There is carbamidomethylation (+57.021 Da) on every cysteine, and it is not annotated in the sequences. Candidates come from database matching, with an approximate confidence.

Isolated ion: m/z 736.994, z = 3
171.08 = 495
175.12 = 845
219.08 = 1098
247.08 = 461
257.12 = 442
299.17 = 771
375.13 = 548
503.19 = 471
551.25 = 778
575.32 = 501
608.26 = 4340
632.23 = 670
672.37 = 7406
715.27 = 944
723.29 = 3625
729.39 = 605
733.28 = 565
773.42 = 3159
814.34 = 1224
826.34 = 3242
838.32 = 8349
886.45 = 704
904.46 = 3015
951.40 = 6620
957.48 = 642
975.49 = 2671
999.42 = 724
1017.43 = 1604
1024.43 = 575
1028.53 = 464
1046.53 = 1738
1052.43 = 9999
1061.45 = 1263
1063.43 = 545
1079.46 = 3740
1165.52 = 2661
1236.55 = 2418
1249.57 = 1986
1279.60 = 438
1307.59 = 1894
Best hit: DMQQETVQGLQIDDGGGMMR [0.99]
Modified residues: none | Formula: C87H145N27O34S3 | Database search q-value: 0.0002 | Protein match: DNA damage-binding protein 1 (LOC113492460, A0A7E5VBV3) | Protein positions: 1099-1118 | Protein's organism: Trichoplusia ni | Observed mass: 2207.960 Da | Order not fixed by the main ion series: D1-M2, V7-Q8, G16-M19
Fragment assignments: 175.12 y1; 219.08 a2; 247.08 b2; 257.12 QQ internal; 299.17 QGL internal; 375.13 b3; 503.19 b4; 551.25 y5; 608.26 y6; 632.23 b5; 715.27 b6-H2O; 723.29 y7; 733.28 b6; 814.34 b7-H2O; 838.32 y8; 951.40 y9; 999.42 b9-H2O; 1017.43 b9; 1061.45 y10-H2O; 1079.46 y10; 1249.57 y12

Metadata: The study's record names Spodoptera frugiperda and Trichoplusia ni. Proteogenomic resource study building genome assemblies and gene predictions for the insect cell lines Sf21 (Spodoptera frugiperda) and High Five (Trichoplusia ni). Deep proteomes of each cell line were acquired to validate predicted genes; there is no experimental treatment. Conditions of this sample: strain: High Five; material: cells; extract: tryptic peptides, high pH reversed-phase prefractionated; method: MaxQuant Andromeda peak list, HCD FTMS. Digest: trypsin. The peak lists were processed by MaxQuant, which moves fragments of known charge to their 1+ m/z.